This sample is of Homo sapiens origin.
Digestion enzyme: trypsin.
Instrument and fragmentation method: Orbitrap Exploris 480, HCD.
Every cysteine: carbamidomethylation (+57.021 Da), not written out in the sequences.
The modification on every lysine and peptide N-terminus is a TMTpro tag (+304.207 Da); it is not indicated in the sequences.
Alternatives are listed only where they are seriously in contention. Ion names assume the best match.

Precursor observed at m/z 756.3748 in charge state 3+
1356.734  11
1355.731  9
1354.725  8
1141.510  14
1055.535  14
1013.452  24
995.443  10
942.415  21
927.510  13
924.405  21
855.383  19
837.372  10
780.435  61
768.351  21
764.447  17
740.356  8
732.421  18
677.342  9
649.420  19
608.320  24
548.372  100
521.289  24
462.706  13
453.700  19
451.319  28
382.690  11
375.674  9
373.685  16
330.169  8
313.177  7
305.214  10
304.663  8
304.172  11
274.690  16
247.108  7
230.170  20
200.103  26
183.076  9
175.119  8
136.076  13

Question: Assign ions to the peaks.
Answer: 548.372 [y2]; 451.319 [y1]; 200.103 [int(AQ)]; 1013.452 [b7]; 521.289 [b2]; 608.320 [b3]; 924.405 [b6-18]; 942.415 [b6]; 768.351 [b4]; 649.420 [y3]; 855.383 [b5]; 764.447 [y4]; 274.690 [y2(2+)]; 1141.510 [b8]; 927.510 [y5]; 136.076 [imm Y]; 837.372 [b5-18]; 995.443 [b7-18]; 305.214 [whole tag]; 740.356 [a4]

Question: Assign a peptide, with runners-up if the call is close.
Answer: TDSCSSAQAQYDTPK
Match probability: 99%
Not ruled out: none found